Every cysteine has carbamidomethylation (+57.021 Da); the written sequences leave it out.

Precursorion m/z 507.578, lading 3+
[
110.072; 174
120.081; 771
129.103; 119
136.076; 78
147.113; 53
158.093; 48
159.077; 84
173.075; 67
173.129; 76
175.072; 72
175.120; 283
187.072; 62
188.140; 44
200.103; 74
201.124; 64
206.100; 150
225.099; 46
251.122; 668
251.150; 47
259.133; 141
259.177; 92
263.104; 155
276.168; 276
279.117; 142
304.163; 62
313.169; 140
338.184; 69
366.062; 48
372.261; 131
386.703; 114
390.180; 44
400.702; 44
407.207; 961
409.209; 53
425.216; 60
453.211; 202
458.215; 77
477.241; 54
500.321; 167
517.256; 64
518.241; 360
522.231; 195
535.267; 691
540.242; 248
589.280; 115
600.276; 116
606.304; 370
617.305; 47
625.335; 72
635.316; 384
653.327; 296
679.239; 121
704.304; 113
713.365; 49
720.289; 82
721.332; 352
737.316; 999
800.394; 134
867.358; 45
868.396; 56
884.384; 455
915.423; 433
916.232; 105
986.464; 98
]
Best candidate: DSIHSLFDAQMTR (very strong)
Mods: none
Monoisotopic mass: 1519.7089 Da
Matched intensity: 65%
Neutral mass: 1519.712 Da
Order not fixed by the main ion series: D1-H4
Ions assigned: 175.120: y1 +R, 276.168: y2 +T, 407.207: y3 +M, 535.267: y4 +Q, 606.304: y5 +A, 721.332: y6 +D, 868.396: y7 +F, 453.211: b4, 540.242: b5 +S, 653.327: b6 +L, 800.394: b7 +F, 400.702: b7^2, 915.423: b8 +D, 458.215: b8^2, 986.464: b9 +A, 158.093: y1-NH3, 390.180: y3-NH3, 517.256: y4-H2O, 518.241: y4-NH3, 259.133: y4-H2O^2, 589.280: y5-NH3, 704.304: y6-NH3, 522.231: b5-H2O, 635.316: b6-H2O, 175.072: a2, 425.216: a4, 625.335: a6, 159.077: internal-DA-CO, 173.129: internal-SI-CO, 187.072: internal-DA, 200.103: internal-AQ, 201.124: internal-SI, 225.099: internal-HS, 251.150: internal-IH, 263.104: internal-FD, 338.184: internal-SIH, 110.072: imm H, 120.081: imm F

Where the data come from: organism=Homo sapiens. The protein sample was treated with trypsin for digestion. Ion dissociation was performed by HCD.